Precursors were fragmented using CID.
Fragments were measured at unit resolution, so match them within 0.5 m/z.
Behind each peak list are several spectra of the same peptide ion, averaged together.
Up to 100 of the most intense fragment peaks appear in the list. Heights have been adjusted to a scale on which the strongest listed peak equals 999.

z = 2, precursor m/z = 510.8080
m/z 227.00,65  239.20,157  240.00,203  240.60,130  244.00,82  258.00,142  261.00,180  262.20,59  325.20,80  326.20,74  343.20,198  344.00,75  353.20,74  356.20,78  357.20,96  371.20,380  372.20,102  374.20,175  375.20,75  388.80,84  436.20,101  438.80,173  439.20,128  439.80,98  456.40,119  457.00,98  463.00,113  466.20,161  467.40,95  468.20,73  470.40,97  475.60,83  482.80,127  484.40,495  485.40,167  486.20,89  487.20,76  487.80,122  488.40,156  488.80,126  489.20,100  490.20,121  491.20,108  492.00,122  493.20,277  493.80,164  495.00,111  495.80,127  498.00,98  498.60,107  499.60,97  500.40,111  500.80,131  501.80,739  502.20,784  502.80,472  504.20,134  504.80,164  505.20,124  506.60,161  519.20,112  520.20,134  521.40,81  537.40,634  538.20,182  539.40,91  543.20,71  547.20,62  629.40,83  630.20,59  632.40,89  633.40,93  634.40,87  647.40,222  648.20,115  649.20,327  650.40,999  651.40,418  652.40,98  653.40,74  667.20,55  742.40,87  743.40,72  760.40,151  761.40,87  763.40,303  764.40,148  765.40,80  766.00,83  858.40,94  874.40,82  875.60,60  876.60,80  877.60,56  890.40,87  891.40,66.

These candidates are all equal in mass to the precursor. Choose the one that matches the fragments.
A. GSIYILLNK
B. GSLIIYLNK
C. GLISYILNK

B, sequence GSLIIYLNK.

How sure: 99%
Labelled peaks: [(374.20, "y3"), (537.40, "y4"), (650.40, "y5"), (763.40, "y6"), (876.60, "y7"), (371.20, "b4"), (484.40, "b5"), (647.40, "b6"), (760.40, "b7"), (874.40, "b8"), (356.20, "y3-H2O"), (357.20, "y3-NH3"), (633.40, "y5-NH3"), (353.20, "b4-H2O"), (629.40, "b6-H2O"), (742.40, "b7-H2O"), (502.20, "p-H2O++"), (372.20, "b4 M+1"), (485.40, "b5 M+1"), (651.40, "y5 M+1"), (761.40, "b7 M+1"), (764.40, "y6 M+1"), (877.60, "y7 M+1")]